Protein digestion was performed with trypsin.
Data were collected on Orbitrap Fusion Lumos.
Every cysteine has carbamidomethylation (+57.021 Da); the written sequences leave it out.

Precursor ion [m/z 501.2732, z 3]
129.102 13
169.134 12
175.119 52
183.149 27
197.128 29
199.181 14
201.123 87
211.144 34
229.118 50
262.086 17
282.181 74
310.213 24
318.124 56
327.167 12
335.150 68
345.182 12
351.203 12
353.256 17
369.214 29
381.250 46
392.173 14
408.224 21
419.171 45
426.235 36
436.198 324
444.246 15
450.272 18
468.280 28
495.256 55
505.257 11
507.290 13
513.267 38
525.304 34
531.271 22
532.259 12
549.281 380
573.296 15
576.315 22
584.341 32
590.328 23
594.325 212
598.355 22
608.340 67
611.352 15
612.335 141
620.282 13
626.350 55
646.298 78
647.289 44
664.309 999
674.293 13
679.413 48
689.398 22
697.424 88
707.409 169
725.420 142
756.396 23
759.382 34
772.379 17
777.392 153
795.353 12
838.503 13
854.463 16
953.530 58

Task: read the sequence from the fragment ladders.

Taking the precursor at m/z 501.2732 with its charge of 3+, we get a neutral mass of 1500.798 Da.

The y-ion series, read from the C-terminus, with a start of 19.018 (water plus a proton):
y1 175.119: +156.101 = R
y2 335.150: +160.031 = C(+57.02)
y3 436.198: +101.048 = T
y4 549.281: +113.083 = L/I
y5 664.309: +115.028 = D
y6 777.392: +113.083 = L/I
What is left from the last y ion to MH+: 724.41 = a gap of unknown composition

The b series is read from the N-terminus and starts from a proton (1.007):
b2 197.128: +196.121 = perhaps P + V (order unknown)
b3 310.213: +113.085 = L/I
b4 381.250: +71.037 = A
b5 468.280: +87.030 = S
b6 525.304: +57.024 = G
b7 612.335: +87.031 = S
b8 725.420: +113.085 = L/I
b9 838.503: +113.083 = L/I
b10 953.530: +115.027 = D

The steps fix <gap 196.121>LASGSLLDLTCR, where a mass stands for residues that they leave open. L stands for leucine or isoleucine, which have the same mass.

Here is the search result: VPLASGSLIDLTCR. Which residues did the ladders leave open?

- VP: calculated 196.121, observed 196.121
The peptide's calculated mass is 1500.797 Da.

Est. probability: 0.98
Peak labels: y5 = 664.309 | y4 = 549.281 | y3 = 436.198 | b7-H2O = 594.325 | b8-H2O = 707.409 | y6 = 777.392 | b8 = 725.420 | b7 = 612.335 | a8 = 697.424 | internal SL = 201.123 | y5-H2O = 646.298 | internal PLA = 282.181 | y2 = 335.150 | b10 = 953.530 | y2-NH3 = 318.124 | y1 = 175.119 | internal ID = 229.118 | b4 = 381.250 | y3-NH3 = 419.171 | internal PLASGS = 513.267 | internal PLASG = 426.235 | b6 = 525.304 | internal PL = 211.144 | y6-H2O = 759.382 | a7 = 584.341 | b2 = 197.128 | internal PLAS = 369.214 | b5 = 468.280 | internal PL-CO = 183.149 | b3 = 310.213 | y4-H2O = 531.271 | b5-H2O = 450.272 | internal TC = 262.086 | a4 = 353.256 | b6-H2O = 507.290 | b9 = 838.503 | a2 = 169.134 | y4-NH3 = 532.259